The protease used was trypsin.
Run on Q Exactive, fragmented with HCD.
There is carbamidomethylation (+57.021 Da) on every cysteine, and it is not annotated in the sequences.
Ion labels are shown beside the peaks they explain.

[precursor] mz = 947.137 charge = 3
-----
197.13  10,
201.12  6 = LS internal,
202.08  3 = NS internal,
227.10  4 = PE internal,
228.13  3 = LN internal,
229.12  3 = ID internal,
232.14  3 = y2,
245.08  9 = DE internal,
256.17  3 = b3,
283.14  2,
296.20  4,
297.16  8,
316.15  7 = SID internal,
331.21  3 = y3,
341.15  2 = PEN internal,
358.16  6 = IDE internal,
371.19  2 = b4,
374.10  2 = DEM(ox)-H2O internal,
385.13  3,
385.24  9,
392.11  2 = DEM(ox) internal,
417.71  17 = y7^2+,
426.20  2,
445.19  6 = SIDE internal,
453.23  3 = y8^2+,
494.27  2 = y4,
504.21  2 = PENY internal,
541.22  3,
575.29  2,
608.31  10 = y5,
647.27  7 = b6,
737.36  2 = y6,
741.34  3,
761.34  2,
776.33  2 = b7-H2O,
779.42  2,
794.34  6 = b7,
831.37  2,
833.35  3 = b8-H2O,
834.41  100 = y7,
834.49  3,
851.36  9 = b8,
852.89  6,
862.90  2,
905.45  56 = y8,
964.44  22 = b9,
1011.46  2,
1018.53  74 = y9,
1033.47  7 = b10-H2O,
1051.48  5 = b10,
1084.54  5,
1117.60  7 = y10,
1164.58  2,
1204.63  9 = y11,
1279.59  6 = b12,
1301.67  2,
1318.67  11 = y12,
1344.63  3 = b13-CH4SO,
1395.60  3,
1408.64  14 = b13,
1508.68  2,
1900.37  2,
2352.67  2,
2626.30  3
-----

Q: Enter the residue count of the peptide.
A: 26 residues in total.

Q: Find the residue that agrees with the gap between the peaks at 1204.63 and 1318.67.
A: The separation is 114.04, consistent with asparagine (N) at residue mass 114.04.

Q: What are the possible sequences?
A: IAADEM(ox)FGLSIDELNSVLAPENYVGR (0.99)

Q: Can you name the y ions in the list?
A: y2, y3, y4, y5, y6, y7, y8, y9, y10, y11 and y12.